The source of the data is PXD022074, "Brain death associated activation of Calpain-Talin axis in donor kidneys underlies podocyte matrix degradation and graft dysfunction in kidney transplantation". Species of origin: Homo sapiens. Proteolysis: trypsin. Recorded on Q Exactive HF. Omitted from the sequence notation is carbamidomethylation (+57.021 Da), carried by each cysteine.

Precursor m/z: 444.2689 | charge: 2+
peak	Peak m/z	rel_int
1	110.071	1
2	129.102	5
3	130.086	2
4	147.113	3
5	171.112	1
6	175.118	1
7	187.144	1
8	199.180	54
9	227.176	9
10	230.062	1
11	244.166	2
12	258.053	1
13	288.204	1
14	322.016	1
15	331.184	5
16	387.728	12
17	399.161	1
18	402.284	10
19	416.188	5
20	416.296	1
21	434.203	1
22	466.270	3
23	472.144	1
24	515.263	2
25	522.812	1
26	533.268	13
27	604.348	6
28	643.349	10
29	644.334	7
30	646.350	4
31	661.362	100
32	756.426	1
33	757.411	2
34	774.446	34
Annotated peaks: {"147.113": "y1 +K", "402.284": "y3 +RV", "604.348": "y5 +SD", "661.362": "y6 +G", "331.184": "y6²⁺", "774.446": "y7 +L", "387.728": "y7²⁺", "227.176": "b2 +IL", "129.102": "y1-H2O", "130.086": "y1-NH3", "643.349": "y6-H2O", "644.334": "y6-NH3", "757.411": "y7-NH3", "199.180": "a2", "171.112": "internal LG", "416.188": "internal GSDR"}
Matches: {"ILGSDRVK": 0.99}
Modified residues: none | Chemical formula: C38H70N12O12 | Calculated mass: 886.5236 Da | Precursor error: -0.4 ppm | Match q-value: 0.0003 | Protein: Aminomethyltransferase, mitochondrial (AMT, P48728) | Protein positions: 89-96 | Species: Homo sapiens | Precursor neutral mass: 886.523 Da